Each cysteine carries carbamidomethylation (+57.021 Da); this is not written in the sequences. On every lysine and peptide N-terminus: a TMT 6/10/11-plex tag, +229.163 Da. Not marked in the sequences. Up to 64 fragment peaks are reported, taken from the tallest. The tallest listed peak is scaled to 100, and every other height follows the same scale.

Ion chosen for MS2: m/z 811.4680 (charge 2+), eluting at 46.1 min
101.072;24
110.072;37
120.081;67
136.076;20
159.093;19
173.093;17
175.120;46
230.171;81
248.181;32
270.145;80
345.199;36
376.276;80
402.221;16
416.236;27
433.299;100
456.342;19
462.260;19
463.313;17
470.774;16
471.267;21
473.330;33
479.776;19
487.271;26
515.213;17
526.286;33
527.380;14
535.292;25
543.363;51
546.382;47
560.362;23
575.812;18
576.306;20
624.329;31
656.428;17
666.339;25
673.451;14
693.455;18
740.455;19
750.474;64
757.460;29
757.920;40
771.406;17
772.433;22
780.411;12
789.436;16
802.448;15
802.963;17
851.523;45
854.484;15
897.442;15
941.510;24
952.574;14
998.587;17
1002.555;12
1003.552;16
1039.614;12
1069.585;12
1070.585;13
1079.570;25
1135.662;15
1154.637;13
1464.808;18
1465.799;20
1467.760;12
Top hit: DAAHLLNDALAIR
Probability: 0.99
Modifications: only the fixed ones
Mass error: +3.9 ppm
Intensity explained: 24%
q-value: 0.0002
Protein: Kinesin light chain (Klc2, A0A8I5Y868)
Order taken from the database: N7-D8, L10-I12
Peak identities: y1 at 175.120, y5 at 543.363, y7 at 772.433, y10 at 1135.662, b1 at 345.199, b2 at 416.236, b3 at 487.271, b4 at 624.329, b8 at 1079.570, b9++ at 575.812, Imm-H at 110.072, intact tag at 230.171

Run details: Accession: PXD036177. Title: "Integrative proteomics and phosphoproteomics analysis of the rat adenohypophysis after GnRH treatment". The sample was sourced from Rattus norvegicus. Recorded for this sample: material: adenohypophysis; multiplexed conditions: negative control and GnRH (gonadorelin) treated. The protease here was trypsin. The instrument in this experiment was Q Exactive HF; ions were fragmented by HCD.